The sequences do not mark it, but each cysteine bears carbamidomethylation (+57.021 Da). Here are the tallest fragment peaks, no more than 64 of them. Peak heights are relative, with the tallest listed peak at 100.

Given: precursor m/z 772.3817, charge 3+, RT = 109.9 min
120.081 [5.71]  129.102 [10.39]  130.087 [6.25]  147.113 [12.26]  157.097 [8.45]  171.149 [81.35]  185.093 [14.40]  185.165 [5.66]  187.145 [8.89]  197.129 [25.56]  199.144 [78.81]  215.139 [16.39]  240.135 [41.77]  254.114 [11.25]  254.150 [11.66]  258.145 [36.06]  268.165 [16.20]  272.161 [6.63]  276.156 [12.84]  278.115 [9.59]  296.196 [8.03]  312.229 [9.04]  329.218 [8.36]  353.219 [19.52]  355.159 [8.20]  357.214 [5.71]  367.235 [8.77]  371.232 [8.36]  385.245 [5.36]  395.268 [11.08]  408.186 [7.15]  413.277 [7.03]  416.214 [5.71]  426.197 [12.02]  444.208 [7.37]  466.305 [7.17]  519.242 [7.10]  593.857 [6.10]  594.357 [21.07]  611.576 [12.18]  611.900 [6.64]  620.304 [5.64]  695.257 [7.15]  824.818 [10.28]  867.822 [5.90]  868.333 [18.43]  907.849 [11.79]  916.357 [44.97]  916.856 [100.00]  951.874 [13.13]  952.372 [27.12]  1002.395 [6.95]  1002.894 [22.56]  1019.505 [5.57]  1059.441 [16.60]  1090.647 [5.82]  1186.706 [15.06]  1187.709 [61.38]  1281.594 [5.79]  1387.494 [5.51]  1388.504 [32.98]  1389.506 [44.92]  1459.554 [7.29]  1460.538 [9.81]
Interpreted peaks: 147.113 y1 +K, 620.304 y5, 1019.505 y9, 278.115 b2 +YN, 129.102 y1-H2O, 130.087 y1-NH3, 416.214 y4-H2O
First choice: YNLPNGGPAPESVTNAIWEASK
Assignment confidence: low
Observed mass: 2314.123 Da

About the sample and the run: For digestion, trypsin was used. The peptide ions were fragmented by HCD.